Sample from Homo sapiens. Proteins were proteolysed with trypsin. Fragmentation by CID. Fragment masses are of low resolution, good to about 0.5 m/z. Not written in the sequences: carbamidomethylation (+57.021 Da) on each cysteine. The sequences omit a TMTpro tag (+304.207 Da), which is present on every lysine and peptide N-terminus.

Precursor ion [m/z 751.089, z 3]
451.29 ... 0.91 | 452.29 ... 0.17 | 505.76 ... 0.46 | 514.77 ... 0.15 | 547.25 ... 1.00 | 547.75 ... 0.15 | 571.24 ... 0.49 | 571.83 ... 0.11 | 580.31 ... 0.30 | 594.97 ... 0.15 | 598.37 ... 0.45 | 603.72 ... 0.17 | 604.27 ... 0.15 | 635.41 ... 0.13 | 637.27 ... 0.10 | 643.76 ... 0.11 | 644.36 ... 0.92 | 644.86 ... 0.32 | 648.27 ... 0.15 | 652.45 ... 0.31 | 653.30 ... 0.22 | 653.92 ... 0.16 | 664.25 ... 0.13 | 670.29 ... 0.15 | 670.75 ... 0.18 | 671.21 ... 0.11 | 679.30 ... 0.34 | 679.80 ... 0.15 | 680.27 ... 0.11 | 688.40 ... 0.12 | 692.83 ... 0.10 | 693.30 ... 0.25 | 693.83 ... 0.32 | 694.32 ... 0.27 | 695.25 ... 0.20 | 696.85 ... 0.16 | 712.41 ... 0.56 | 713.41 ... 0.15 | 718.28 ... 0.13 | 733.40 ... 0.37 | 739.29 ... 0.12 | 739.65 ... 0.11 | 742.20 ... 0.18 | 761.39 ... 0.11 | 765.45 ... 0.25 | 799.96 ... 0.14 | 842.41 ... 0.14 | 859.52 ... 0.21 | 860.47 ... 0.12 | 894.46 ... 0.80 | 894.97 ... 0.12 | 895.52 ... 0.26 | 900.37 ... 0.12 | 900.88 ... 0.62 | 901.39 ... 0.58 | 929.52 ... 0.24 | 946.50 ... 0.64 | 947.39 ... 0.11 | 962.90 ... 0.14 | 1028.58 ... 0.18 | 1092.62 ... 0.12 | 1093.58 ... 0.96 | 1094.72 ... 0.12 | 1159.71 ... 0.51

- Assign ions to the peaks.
  451.29 y1, 598.37 y2, 712.41 y3, 859.52 y4, 946.50 y5, 679.30 y9^2, 652.45 b3, 765.45 b4, 894.46 b5, 603.72 b8^2, 696.85 b10^2, 901.39 b13^2, 580.31 y2-H2O, 842.41 y4-NH3, 929.52 y5-NH3, 1028.58 y6-NH3, 594.97 b8-H2O^2, 644.36 b9-H2O^2, 761.39 b11-H2O^2, 713.41 y3 isotope, 860.47 y4 isotope, 947.39 y5 isotope

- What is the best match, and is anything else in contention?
  FTVLEPNTVSFNFK
P(correct): 99%

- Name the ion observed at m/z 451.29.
  Peak at m/z 451.29, assigned y1: the last residue (K), charge 1+.

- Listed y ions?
  y1, y2, y3, y4, y5 and y9.

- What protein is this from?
  Phosphatidylinositol-3,5-bisphosphate 3-phosphatase MTMR6 (MTMR6, Q9Y217), residues 480 to 493.